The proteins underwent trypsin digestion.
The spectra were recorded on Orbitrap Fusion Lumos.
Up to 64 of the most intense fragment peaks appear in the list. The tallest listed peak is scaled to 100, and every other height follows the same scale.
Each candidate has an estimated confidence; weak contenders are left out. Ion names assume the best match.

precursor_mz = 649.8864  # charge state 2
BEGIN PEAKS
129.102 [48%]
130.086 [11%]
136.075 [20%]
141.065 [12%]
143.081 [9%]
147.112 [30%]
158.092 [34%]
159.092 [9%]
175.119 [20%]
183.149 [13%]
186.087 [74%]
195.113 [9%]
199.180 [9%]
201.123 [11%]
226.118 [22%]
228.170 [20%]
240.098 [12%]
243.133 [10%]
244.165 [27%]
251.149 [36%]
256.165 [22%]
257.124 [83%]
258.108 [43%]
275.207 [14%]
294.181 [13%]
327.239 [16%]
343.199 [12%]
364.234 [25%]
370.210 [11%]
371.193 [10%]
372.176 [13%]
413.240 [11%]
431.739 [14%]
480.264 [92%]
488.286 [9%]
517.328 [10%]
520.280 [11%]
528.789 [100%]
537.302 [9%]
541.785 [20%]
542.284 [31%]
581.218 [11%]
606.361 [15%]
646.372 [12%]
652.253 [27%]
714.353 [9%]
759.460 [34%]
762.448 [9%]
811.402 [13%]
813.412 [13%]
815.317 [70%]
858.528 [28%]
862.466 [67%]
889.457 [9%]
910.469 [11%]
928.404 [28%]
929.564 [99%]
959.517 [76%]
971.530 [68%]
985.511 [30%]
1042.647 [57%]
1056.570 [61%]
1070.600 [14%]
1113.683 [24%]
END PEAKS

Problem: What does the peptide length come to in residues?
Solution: Number of residues: 12.

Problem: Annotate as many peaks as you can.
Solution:
147.11: y(1) +K
275.21: y(2) +K
517.33: y(4) +EL
646.37: y(5) +E
759.46: y(6) +L
858.53: y(7) +V
929.56: y(8) +A
1042.65: y(9) +I
1113.68: y(10) +A
186.09: b(2) +NA
257.12: b(3) +A
370.21: b(4) +I
129.10: y(1)-H2O
130.09: y(1)-NH3
240.10: b(3)-NH3
158.09: a(2)
256.17: internal AAI
372.18: internal LEE
413.24: internal AVLE

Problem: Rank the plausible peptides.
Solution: NAAIAVLEELKK (very high)
Likely interfering peptide: LHIIEVGTPPTGNQPFPK, 3+, precursor 649.02. Ions: y(2) 244.17, b(2) 251.15, b(3) 364.23, y(4) 488.29, b(5) 606.36, b(7) 762.45, y(9) 985.51